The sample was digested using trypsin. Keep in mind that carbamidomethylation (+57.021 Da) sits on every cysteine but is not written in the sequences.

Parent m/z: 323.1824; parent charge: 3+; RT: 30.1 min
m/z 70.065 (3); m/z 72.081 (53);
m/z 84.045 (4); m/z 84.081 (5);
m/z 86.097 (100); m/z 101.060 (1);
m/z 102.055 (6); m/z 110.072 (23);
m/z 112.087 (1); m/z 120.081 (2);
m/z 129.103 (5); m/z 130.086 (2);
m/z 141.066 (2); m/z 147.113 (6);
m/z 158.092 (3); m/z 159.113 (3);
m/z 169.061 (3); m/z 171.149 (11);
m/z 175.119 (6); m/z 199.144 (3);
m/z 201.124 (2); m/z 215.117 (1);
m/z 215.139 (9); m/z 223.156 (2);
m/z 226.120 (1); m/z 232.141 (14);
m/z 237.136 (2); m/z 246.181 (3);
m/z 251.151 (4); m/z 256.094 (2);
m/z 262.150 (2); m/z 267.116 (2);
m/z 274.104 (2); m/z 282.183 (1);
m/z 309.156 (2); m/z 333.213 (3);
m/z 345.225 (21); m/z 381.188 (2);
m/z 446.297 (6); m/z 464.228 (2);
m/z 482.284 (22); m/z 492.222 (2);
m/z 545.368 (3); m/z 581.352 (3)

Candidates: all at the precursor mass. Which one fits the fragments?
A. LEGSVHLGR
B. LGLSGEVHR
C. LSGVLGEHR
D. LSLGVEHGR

A, sequence LEGSVHLGR. Matching b and y ions: 5 for A, 1 for B, 2 for C and 3 for D.

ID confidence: 0.99
Fragment ions: {"L/I immonium": 86.097, "V immonium": 72.081, "H immonium": 110.072, "y4": 482.284, "y3": 345.225, "y2": 232.141, "a2": 215.139, "y1": 175.119, "E immonium": 102.055, "internal HL": 251.151, "E-H2O immonium": 84.045, "y5": 581.352, "y1-NH3": 158.092, "internal EGS-H2O": 256.094, "internal GSVH": 381.188, "internal HL-CO": 223.156, "internal EGS": 274.104, "internal VH": 237.136, "y2-NH3": 215.117, "R-NH3 immonium": 112.087}